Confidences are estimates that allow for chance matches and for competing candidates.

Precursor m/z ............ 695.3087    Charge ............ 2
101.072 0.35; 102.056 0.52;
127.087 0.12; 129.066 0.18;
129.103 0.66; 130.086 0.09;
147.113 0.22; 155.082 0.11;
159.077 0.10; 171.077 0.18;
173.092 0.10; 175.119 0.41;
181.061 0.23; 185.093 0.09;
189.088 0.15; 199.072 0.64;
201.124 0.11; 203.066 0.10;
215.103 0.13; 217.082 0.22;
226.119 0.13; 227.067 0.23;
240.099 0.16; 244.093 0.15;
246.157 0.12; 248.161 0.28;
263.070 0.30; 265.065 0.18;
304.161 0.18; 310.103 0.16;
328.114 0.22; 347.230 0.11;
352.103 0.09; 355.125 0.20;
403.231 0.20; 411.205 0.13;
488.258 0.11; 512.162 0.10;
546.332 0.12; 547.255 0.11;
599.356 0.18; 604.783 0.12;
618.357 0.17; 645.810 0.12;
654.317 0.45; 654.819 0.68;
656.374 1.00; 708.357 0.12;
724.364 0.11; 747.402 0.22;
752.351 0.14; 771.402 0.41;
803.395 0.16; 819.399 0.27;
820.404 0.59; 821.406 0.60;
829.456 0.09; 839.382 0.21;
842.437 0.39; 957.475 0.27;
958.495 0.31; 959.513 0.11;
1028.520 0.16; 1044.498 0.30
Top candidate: ESESDADGPVVER - very strong
Mods: none; Formula: C55H88N16O26; Bonds covered: 10 of 12; Protein: DNA-directed RNA polymerase subunit (Polr1H, Q9VD81); Position in protein: 67-79; Precursor neutral mass: 1388.603 Da
Identified fragments: a1+ 102.056, y1+ 175.119, a2+ 189.088, b2-H2O+ 199.072, b2+ 217.082, int. ADG 244.093, y2+ 304.161, b3-H2O+ 328.114, y3+ 403.231, y5+ 599.356, y6+ 656.374, y7+ 771.402, y8+ 842.437, y9+ 957.475, y10+ 1044.498

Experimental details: Species: Drosophila melanogaster. The peptides come from proteins digested with trypsin. Spectra from Q Exactive, fragmentation method HCD.